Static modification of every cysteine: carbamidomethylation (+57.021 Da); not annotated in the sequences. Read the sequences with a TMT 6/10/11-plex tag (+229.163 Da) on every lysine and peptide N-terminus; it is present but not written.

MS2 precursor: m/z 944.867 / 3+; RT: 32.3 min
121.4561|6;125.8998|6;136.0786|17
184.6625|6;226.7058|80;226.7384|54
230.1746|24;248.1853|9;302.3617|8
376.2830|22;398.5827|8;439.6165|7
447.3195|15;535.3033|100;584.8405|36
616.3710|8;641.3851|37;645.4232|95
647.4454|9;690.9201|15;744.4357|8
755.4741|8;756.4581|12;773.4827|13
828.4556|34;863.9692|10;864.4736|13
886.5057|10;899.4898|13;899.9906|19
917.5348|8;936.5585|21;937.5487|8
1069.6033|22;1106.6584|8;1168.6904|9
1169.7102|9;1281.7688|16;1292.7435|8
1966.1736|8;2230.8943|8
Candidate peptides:
* RTEQPLDVLVCN[Deamidated]AAVYQPTAK: 99%
PTMs: deamidation on N12; Formula: C119[13C]8H208N30[15N]2O38S; Monoisotopic mass: 2831.5257 Da; Share of listed intensity explained: 73%; Precursor neutral mass: 2831.579 Da; Residues the ladder does not order: R1-E3, P5-D7, P18-T19
Fragment matches:
376.2830	y1
447.3195	y2
645.4232	y4
773.4827	y5
936.5585	y6
1106.6584	y8
1292.7435	y10
616.3710	b3
744.4357	b4
1069.6033	b7
535.3033	b7^2
1168.6904	b8
584.8405	b8^2
1281.7688	b9
641.3851	b9^2
690.9201	b10^2
828.4556	b12^2
863.9692	b13^2
899.4898	b14^2
755.4741	y5-H2O
756.4581	y5-NH3
937.5487	b6-NH3
136.0786	Y immonium
230.1746	cleaved tag
864.4736	b13^2 M+1
899.9906	b14^2 M+1
1169.7102	b8 M+1

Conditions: The sample analysed here came from Arabidopsis thaliana. The sample: material: whole seedlings. Proteolytic enzyme: trypsin. How were the spectra acquired? On Q Exactive, using HCD.